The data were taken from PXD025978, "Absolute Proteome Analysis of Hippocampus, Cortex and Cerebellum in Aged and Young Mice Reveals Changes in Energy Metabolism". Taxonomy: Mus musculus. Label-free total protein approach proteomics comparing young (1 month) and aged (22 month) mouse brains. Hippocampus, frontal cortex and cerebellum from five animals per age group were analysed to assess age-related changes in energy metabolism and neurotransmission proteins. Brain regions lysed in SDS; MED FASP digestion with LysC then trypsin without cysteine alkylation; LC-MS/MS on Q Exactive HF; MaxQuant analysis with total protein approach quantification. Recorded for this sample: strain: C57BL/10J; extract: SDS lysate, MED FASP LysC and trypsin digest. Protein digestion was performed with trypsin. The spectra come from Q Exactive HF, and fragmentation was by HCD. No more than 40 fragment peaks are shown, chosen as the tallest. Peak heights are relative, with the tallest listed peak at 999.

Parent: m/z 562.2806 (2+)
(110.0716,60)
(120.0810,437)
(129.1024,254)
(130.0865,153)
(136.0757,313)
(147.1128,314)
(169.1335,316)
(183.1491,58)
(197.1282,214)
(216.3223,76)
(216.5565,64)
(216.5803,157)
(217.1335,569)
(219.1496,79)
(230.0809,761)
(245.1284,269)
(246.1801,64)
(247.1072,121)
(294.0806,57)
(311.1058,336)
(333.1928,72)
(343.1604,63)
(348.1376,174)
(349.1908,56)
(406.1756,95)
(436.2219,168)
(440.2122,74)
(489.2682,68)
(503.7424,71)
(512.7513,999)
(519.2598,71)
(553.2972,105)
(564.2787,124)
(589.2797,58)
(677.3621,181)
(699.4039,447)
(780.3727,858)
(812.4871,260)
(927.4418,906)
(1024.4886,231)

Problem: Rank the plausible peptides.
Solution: VPFCLQSCVK (90%)

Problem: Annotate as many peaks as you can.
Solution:
  147.1128 y1
  246.1801 y2
  349.1908 y3
  436.2219 y4
  564.2787 y5
  677.3621 y6
  780.3727 y7
  927.4418 y8
  1024.4886 y9
  512.7513 y9^2
  197.1282 b2
  129.1024 y1-H2O
  130.0865 y1-NH3
  503.7424 y9-H2O^2
  169.1335 a2
  217.1335 internal PF-CO
  245.1284 internal PF
  348.1376 internal PFC
  589.2797 internal PFCLQ
  120.0810 F immonium

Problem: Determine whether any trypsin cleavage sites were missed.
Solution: Missed cleavages: none.